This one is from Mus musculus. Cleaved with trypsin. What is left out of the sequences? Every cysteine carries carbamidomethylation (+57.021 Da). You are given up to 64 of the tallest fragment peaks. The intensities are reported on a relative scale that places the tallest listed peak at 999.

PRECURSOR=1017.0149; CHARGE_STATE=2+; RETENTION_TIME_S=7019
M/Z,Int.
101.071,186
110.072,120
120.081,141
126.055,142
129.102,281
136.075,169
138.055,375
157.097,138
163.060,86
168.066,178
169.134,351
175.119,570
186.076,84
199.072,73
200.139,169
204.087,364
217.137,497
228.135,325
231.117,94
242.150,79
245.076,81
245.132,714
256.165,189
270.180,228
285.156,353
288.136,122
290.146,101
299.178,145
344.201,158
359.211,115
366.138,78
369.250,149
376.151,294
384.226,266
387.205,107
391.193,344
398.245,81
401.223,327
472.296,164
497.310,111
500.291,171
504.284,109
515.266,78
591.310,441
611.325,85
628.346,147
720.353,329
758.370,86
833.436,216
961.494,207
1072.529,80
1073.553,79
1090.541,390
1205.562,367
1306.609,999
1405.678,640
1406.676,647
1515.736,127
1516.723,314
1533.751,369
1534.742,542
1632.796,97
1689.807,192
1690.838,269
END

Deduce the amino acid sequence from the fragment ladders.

The precursor at m/z 1017.0149 with charge 2+ has a neutral mass of 2032.015 Da.

Reading the y ions from the C-terminus, with water plus a proton (19.018) as the start:
y1 175.119: +156.101 = R
y2 290.146: +115.027 = D
y3 391.193: +101.047 = T
y4 504.284: +113.091 = L/I
y5 591.310: +87.026 = S
y6 720.353: +129.043 = E
y7 833.436: +113.083 = L/I
y8 961.494: +128.058 = Q
y9 1090.541: +129.047 = E
y10 1205.562: +115.021 = D
y11 1306.609: +101.047 = T
y12 1405.678: +99.069 = V
y13 1533.751: +128.073 = Q
Subtract the last y ion from the whole peptide (MH+): 499.27 = a gap, left open

b fragments, read from the N-terminus, starting with one proton (1.007):
b2 245.132: +244.125 = a gap that may be F + P, or L/I + M (this step gives no order)
b3 344.201: +99.069 = V
b4 401.223: +57.022 = G
b5 500.291: +99.068 = V
b6 628.346: +128.055 = Q
b(n) 1072.529: +444.183 = a gap, left open

So far the sequence reads {244.125}VGVQVTDEQLESLTDR, with masses in place of the unread parts. L = Leu or Ile.

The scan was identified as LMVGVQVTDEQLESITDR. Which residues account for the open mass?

244.125 Da is LM, whose residues add up to 244.125.
The peptide's calculated mass is 2032.015 Da.

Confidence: near certain
Assigned peaks:
m/z 175.119: y1 +R
m/z 290.146: y2 +D
m/z 391.193: y3 +T
m/z 504.284: y4 +I
m/z 591.310: y5 +S
m/z 720.353: y6 +E
m/z 833.436: y7 +L
m/z 961.494: y8 +Q
m/z 1090.541: y9 +E
m/z 1205.562: y10 +D
m/z 1306.609: y11 +T
m/z 1405.678: y12 +V
m/z 1533.751: y13 +Q
m/z 1632.796: y14 +V
m/z 1689.807: y15 +G
m/z 245.132: b2 +LM
m/z 344.201: b3 +V
m/z 401.223: b4 +G
m/z 500.291: b5 +V
m/z 628.346: b6 +Q
m/z 1072.529: b10
m/z 1515.736: y13-H2O
m/z 1516.723: y13-NH3
m/z 758.370: y13-H2O²⁺
m/z 611.325: b6-NH3
m/z 217.137: a2
m/z 472.296: a5
m/z 129.102: VG-CO internal
m/z 157.097: VG internal
m/z 200.139: VQ-CO internal
m/z 228.135: VQ internal
m/z 231.117: MV internal
m/z 242.150: QL internal
m/z 245.076: DE internal
m/z 256.165: VGV internal
m/z 285.156: GVQ internal
m/z 288.136: MVG internal
m/z 384.226: VGVQ internal
m/z 387.205: MVGV internal
m/z 101.071: immonium Q
m/z 1406.676: y12 M+1
m/z 1534.742: y13 M+1